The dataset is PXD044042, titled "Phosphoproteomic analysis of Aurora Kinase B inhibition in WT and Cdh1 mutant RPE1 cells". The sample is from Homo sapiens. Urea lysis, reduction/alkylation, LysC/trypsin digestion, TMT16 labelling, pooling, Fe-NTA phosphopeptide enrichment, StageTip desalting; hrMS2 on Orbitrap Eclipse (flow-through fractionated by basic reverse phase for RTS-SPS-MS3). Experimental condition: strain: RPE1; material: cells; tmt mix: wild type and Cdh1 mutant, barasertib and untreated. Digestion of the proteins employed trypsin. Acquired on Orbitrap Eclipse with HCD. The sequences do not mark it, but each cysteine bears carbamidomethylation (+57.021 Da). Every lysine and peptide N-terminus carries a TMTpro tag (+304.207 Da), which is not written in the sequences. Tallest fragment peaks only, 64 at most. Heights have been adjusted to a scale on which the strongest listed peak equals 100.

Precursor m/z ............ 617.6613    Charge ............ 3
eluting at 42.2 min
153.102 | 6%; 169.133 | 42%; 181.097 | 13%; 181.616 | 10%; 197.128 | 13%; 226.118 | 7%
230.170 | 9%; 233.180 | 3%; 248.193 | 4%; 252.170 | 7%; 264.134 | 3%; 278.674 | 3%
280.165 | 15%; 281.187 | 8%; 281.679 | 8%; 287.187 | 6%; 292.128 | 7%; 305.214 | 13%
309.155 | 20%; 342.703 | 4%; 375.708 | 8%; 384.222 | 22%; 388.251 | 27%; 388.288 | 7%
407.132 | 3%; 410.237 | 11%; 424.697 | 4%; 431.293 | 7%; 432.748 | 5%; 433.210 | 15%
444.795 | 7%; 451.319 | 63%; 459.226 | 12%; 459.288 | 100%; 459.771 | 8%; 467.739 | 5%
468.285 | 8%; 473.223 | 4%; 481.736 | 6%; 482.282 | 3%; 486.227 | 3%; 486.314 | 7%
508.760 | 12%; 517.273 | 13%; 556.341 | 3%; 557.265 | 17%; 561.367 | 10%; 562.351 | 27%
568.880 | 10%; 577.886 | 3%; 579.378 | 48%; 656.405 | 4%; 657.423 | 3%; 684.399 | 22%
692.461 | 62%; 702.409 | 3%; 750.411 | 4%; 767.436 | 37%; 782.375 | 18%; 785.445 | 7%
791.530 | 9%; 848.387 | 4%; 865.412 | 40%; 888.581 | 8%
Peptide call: T[+79.9663]APQT[+79.9663]PVLQK
ID confidence: confident, 99%
Other contenders: none in contention
Chemical formula: C64[13C]14H135N15[15N]4O27P2
Calculated mass: 1849.9601 Da
Backbone bonds with an ion: 8 of 9
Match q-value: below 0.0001
From protein: Myosin light chain kinase, smooth muscle (MYLK, Q15746)
Location: 331-340
Taxon: Homo sapiens
Precursor neutral mass: 1849.962 Da
Stretches of unproven order: P3-Q4
Fragment assignments: internal PV-CO at 169.133 | internal PV at 197.128 | internal PQ at 226.118 | y2-NH3 2+ at 281.679 | cleaved tag at 305.214 | internal PQT[+79.9663] at 407.132 | y5 2+ at 444.795 | y1 at 451.319 | b2-H3PO4 at 459.288 | b1 at 486.227 | y6-H3PO4 2+ at 486.314 | b3-H3PO4 at 556.341 | b2 at 557.265 | y2-H2O at 561.367 | y2-NH3 at 562.351 | y2 at 579.378 | b4-H3PO4 at 684.399 | y3 at 692.461 | b4 at 782.375 | y4 at 791.530 | b5-H3PO4 at 865.412 | y5 at 888.581